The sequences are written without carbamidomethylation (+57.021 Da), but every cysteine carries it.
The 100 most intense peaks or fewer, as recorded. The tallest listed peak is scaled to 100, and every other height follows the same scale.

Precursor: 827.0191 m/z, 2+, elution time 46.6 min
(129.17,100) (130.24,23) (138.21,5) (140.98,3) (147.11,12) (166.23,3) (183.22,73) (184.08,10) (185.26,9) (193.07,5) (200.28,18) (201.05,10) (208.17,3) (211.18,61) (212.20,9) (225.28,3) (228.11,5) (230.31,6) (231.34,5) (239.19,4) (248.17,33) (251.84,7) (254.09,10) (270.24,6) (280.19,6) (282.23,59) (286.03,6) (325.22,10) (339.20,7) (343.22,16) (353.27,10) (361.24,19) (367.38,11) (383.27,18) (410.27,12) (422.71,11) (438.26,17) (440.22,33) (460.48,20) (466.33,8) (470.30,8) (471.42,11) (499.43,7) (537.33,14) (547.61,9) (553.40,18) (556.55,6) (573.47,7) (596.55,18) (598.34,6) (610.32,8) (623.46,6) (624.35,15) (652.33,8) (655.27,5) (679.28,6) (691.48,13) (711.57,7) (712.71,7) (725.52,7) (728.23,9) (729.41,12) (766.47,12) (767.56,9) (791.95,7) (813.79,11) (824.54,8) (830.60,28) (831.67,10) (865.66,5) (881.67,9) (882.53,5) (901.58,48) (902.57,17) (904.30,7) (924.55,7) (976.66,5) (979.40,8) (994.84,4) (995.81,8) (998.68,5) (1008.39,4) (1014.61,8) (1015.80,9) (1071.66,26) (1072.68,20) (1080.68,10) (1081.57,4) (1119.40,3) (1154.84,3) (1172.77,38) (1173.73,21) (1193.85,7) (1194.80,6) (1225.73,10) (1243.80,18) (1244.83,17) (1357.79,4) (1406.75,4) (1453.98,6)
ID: KLPITAQEALVKTIK
How sure: 85%
Next best: other (prob. 15%)
Modifications: none | Elemental formula: C76H137N19O21 | Monoisotopic mass: 1652.0236 Da | Bond coverage: 7 of 14 | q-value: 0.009 | Protein: Epimerase (BWK62_01375, A0A246GDW7) | Protein positions: 289-303 | Neutral mass: 1652.024 Da
Fragment assignments:
m/z 129.17: y1-H2O
m/z 147.11: y1
m/z 225.28: b2-NH3
m/z 339.20: b3
m/z 343.22: y3-H2O
m/z 361.24: y3
m/z 471.42: y4-H2O
m/z 553.40: b5
m/z 596.55: a6
m/z 624.35: b6
m/z 881.67: b8
m/z 882.53: b8 13C
m/z 901.58: y8
m/z 902.57: y8 13C
m/z 924.55: a9

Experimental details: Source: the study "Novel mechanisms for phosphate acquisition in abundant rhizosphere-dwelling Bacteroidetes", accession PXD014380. Sample source (organism): Flavobacterium sp. 316. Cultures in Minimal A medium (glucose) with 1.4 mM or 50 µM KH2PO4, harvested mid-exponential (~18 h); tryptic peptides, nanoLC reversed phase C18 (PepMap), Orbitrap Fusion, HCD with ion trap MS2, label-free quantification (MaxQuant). Sample details: strain: DSM2064 (UW101); treatment: phosphate deplete; dose: 50 µM KH2PO4; medium: Minimal A medium with glucose. Proteins were cut into peptides with trypsin. Spectrometer: Orbitrap Fusion ETD. MS2 resolution: low (0.5 m/z tolerance).